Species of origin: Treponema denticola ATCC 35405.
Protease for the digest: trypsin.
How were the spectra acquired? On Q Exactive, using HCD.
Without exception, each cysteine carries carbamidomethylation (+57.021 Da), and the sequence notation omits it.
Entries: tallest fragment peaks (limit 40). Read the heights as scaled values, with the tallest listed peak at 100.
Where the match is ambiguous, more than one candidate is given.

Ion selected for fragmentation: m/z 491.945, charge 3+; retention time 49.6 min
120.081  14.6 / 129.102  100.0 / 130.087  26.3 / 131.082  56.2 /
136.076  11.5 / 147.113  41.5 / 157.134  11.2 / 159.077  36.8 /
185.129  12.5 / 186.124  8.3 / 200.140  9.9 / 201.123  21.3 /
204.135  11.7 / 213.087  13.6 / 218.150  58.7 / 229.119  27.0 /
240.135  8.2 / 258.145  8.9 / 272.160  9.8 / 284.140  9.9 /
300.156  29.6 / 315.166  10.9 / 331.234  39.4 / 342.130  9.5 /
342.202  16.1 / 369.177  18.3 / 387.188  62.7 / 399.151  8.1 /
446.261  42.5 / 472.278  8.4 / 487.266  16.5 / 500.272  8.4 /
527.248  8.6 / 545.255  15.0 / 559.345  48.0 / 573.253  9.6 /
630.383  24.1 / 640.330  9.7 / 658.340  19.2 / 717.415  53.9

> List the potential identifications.
IKEETGVSALDIAK
P(correct): 0.99
Not ruled out: n/a

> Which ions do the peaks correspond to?
129.102 -> y1-H2O+; 130.087 -> y1-NH3+; 131.082 -> int(TG-CO); 147.113 -> y1+; 157.134 -> int(AL-CO); 159.077 -> int(TG); 185.129 -> int(AL); 200.140 -> y2-H2O+; 201.123 -> y2-NH3+; 218.150 -> y2+; 229.119 -> int(LD); 240.135 -> int(KE-H2O); 258.145 -> int(KE); 272.160 -> int(SAL); 300.156 -> int(ALD); 315.166 -> int(GVSA); 331.234 -> y3+; 342.202 -> int(LDI); 369.177 -> int(KEE-H2O); 387.188 -> int(KEE); 446.261 -> y4+; 472.278 -> a4+; 500.272 -> b4+; 559.345 -> y5+; 630.383 -> y6+; 640.330 -> b6-H2O+; 658.340 -> b6+; 717.415 -> y7+

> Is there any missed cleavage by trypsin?
Number missed: 1, directly after K2.

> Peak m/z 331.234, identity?
You are looking at y3+ at m/z 331.234, which corresponds to the last 3 residues (IAK), charge 1+.

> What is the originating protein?
Probable glycine dehydrogenase (decarboxylating) subunit 2 (gcvPB, P62031), residues 381 to 394.